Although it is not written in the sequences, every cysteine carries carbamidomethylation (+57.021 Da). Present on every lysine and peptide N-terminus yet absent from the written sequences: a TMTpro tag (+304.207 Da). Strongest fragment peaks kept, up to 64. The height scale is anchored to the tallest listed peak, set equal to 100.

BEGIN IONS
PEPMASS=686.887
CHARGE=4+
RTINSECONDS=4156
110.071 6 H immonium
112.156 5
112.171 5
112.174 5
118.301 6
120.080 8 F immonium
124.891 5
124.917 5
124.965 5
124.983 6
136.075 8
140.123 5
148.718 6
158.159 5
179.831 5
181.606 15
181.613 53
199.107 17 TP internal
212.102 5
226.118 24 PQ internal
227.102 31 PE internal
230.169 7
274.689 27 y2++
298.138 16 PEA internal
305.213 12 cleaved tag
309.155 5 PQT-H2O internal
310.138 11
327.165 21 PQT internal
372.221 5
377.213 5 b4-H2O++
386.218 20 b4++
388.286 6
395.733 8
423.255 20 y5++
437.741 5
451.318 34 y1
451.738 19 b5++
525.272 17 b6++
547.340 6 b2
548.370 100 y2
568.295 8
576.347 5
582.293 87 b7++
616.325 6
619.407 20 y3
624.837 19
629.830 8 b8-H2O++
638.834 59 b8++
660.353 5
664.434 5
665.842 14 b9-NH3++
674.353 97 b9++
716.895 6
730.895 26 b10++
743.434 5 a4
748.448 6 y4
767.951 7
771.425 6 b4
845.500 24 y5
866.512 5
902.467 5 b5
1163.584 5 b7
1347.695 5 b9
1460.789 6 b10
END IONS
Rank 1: LESHMFNIAILPQTPEAPK
Chance of being right: 0.99
Other candidates: -
Mods: only the fixed ones
Chemical formula: C113[13C]14H204N26[15N]4O34S
Calculated monoisotopic mass: 2743.5228 Da
Bonds covered: 13 of 18
Protein: Extracellular matrix organizing protein FRAS1 (FRAS1, Q86XX4)
Species: Homo sapiens
Neutral mass: 2743.519 Da

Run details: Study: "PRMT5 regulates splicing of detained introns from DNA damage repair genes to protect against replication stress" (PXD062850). Sample from Homo sapiens. Sample details: material: Merkel cell carcinoma cells. Proteolysis was carried out with trypsin. Measured on Orbitrap Eclipse (HCD).